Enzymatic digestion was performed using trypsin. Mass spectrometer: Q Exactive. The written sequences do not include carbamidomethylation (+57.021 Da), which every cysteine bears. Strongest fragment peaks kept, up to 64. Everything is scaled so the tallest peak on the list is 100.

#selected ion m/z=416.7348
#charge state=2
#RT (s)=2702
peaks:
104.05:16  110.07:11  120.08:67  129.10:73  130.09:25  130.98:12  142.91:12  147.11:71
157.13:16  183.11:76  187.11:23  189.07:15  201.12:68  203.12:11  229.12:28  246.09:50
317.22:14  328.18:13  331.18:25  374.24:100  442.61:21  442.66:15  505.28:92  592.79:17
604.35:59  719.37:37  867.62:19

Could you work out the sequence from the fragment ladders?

With m/z 416.7348 and charge 2+, the precursor has a neutral mass of 831.455 Da.

y ladder, starting at 19.018 for water plus a proton, read from the C-terminus:
y1 147.11: +128.09 = K
y3 317.22: +170.11 = maybe A + V, or G + L/I; order not shown
y4 374.24: +57.02 = G
y5 505.28: +131.04 = M
y6 604.35: +99.07 = V
y7 719.37: +115.02 = D
Delta mass, final y ion to intact peptide (MH+): 113.09 = L/I

Reading the b ions from the N-terminus, with a proton (1.007) as the start:
b2 229.12: +228.11 = maybe D + L/I, or E + V, or M + P; order not shown
b3 328.18: +99.06 = V

These steps get as far as LDVMG[gap 170.11]K, leaving the gaps open. I and L are not distinguished.

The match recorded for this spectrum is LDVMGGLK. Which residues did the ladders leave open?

GL weighs 170.106, for the gap of 170.11.
Its calculated mass is 831.452 Da, and the precursor gives 831.455.

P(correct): 99%
Annotation: y1 (147.11) | y3 (317.22) | y4 (374.24) | y5 (505.28) | y6 (604.35) | y7 (719.37) | b2 (229.12) | b3 (328.18) | y1-H2O (129.10) | y1-NH3 (130.09) | a2 (201.12) | internal MG (189.07) | internal MGG (246.09) | imm M (104.05)